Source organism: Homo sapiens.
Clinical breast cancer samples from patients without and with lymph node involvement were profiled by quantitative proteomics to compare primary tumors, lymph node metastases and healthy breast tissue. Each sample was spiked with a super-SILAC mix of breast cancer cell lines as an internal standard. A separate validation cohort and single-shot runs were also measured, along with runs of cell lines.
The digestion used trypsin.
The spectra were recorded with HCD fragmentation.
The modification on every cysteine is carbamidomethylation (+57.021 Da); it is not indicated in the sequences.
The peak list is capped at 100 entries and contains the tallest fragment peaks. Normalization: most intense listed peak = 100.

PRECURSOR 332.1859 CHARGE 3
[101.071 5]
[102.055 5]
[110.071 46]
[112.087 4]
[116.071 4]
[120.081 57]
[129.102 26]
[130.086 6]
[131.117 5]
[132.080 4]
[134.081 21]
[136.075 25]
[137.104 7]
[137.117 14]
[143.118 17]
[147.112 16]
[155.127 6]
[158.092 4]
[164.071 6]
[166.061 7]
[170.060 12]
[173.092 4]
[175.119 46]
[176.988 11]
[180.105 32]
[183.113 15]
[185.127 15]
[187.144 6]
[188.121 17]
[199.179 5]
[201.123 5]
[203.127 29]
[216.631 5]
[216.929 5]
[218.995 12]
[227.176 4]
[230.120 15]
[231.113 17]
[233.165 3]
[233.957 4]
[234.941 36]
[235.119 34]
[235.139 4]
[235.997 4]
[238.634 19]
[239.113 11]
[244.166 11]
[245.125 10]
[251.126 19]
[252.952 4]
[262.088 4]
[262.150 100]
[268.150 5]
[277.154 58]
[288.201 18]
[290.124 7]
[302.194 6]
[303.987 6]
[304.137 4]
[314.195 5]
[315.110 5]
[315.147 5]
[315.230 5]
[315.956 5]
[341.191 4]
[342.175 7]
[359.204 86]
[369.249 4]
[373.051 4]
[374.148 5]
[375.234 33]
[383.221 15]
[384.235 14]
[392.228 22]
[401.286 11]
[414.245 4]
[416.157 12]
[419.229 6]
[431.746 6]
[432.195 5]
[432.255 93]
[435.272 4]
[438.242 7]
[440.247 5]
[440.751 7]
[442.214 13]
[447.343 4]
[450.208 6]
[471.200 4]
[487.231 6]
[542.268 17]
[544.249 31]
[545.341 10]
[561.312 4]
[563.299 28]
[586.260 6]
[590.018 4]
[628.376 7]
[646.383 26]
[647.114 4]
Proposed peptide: NPHTLGLSR
Certainty: firm, 99%
Formula: C42H71N15O13; Cleavages seen: 8 of 8; Measured neutral mass: 993.536 Da; Order not shown by the fragments: none
Fragment assignments: imm H 110.071 | imm R-NH3 112.087 | y_1-NH3 158.092 | y_1 175.119 | y_3^2 188.121 | y_4^2 216.631 | y_2-NH3 245.125 | y_2 262.150 | y_3 375.234 | y_7-H2O^2 383.221 | y_7^2 392.228 | y_4-H2O 414.245 | y_8-H2O^2 431.746 | b_4-H2O 432.195 | y_4 432.255 | y_8^2 440.751 | b_4 450.208 | y_5 545.341 | b_5 563.299 | y_6-H2O 628.376 | y_6 646.383